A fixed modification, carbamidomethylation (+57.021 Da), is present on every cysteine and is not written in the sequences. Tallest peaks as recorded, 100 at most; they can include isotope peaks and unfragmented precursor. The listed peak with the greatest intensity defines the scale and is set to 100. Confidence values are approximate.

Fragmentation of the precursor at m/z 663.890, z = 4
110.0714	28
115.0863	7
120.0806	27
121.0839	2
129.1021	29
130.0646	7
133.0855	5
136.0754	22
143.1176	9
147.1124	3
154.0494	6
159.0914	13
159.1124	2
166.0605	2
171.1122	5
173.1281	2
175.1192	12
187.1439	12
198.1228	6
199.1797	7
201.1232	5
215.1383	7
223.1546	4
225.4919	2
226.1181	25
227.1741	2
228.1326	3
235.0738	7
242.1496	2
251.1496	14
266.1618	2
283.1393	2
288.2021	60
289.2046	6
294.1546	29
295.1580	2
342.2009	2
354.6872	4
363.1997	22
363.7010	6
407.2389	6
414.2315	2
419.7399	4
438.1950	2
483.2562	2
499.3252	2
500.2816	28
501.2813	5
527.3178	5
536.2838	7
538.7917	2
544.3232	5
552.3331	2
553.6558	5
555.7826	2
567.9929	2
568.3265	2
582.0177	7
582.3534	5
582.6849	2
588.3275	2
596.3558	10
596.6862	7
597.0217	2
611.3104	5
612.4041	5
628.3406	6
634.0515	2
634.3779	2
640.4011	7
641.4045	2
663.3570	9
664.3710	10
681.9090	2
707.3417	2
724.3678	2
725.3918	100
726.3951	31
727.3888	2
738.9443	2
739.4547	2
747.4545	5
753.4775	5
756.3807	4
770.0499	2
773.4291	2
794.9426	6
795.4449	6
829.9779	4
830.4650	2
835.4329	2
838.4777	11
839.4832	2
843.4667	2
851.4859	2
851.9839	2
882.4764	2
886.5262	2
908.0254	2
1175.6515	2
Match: [Carbamyl]-LHLEGNKLQVLGKDLLLPQPDLR
Estimated confidence: 90%
Modifications: carbamylation on the N-terminus
Molecular formula: C119H202N34O34
Explained intensity: 66%
Species: Homo sapiens
Order not shown by the fragments: L1-H2, G5-N6, L8-Q9, L11-D14, P20-D21
Labelled peaks:
110.0714 immonium H
129.1021 a1
143.1176 internal LG-CO
171.1122 internal LG
175.1192 y1
198.1228 internal PQ-CO
199.1797 internal LL-CO
223.1546 internal HL-CO
226.1181 internal PQ
227.1741 internal LL
228.1326 internal QV
242.1496 internal LQ
251.1496 internal HL
266.1618 a2
288.2021 y2
289.2046 y2 iso1
294.1546 b2
295.1580 b2 iso1
342.2009 internal DLL
354.6872 y6-NH3++
363.1997 y6++
363.7010 y6++ iso1
407.2389 b3
414.2315 internal LGKD
419.7399 y7++
438.1950 internal PQPD
483.2562 y4-NH3
500.2816 y4
501.2813 y4 iso1
536.2838 b4
538.7917 b9++
567.9929 b15+++
568.3265 b15+++ iso1
588.3275 b10++
611.3104 y5-NH3
628.3406 y5
707.3417 b6
725.3918 y6
726.3951 y6 iso1
794.9426 b14++
795.4449 b14++ iso1
835.4329 b7
838.4777 y7
839.4832 y7 iso1
851.4859 b15++
851.9839 b15++ iso1
908.0254 b16++
1175.6515 b10

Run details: The sample was prepared from Homo sapiens. Sample details: material: urine; clinical group: healthy; extract: protein fraction (ultrafiltration retentate, digested); fraction: fraction 7-9; method: LC-MS/MS, Q Exactive. Ions fragmented via HCD.